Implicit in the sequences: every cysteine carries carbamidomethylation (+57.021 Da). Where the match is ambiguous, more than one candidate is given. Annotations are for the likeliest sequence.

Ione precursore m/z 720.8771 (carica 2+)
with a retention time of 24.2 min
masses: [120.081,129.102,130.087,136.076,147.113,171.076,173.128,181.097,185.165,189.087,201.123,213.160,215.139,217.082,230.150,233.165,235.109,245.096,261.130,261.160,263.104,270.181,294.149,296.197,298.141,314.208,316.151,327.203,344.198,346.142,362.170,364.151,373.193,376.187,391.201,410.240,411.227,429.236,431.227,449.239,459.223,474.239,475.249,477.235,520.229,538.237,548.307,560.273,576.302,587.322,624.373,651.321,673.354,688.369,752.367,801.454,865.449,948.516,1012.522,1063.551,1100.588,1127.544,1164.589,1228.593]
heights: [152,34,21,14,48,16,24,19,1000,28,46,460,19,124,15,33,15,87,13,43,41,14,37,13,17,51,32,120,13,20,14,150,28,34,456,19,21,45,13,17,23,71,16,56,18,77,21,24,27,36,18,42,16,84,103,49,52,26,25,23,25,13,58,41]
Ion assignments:
| m/z | ion |
|---|---|
| 120.081 | imm. F |
| 129.102 | y1-H2O |
| 130.087 | y1-NH3 |
| 147.113 | y1 |
| 173.128 | int. VT-CO |
| 185.165 | a2 |
| 189.087 | int. TD-CO |
| 201.123 | int. VT |
| 213.160 | b2 |
| 215.139 | int. LT |
| 217.082 | int. TD |
| 230.150 | y2-CH4SO |
| 233.165 | int. FL-CO |
| 235.109 | int. DF-CO |
| 245.096 | int. M[+15.9949]P |
| 261.160 | int. FL |
| 263.104 | int. DF |
| 294.149 | y2 |
| 296.197 | b3-H2O |
| 298.141 | int. VTD-H2O |
| 314.208 | b3 |
| 316.151 | int. VTD |
| 327.203 | y3-CH4SO |
| 346.142 | int. TDF-H2O |
| 364.151 | int. TDF |
| 373.193 | y3-H2O |
| 376.187 | int. DFL |
| 391.201 | y3 |
| 411.227 | b4-H2O |
| 429.236 | b4 |
| 474.239 | y4-CH4SO |
| 477.235 | int. TDFL |
| 520.229 | y4-H2O |
| 538.237 | y4 |
| 548.307 | a5 |
| 576.302 | b5 |
| 587.322 | y5-CH4SO |
| 651.321 | y5 |
| 688.369 | y6-CH4SO |
| 752.367 | y6 |
| 801.454 | y7-CH4SO |
| 865.449 | y7 |
| 1012.522 | y8 |
| 1063.551 | y9-CH4SO |
| 1127.544 | y9 |
| 1228.593 | y10 |
Peptide: LVTDFLTLM[+15.9949]PM[+15.9949]K - 99%
Elemental formula: C65H109N13O19S2; Theoretical neutral mass: 1439.7404 Da; Backbone bonds with an ion: 10 of 11; Order not fixed by the main ion series: L1-V2

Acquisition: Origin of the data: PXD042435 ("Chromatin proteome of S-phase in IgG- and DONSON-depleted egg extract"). The sample analysed here came from Xenopus laevis. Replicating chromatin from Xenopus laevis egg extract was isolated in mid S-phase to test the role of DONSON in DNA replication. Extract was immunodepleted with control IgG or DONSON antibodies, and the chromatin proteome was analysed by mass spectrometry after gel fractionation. The digest was prepared with trypsin. Measurements were performed with Orbitrap Fusion Lumos as the instrument.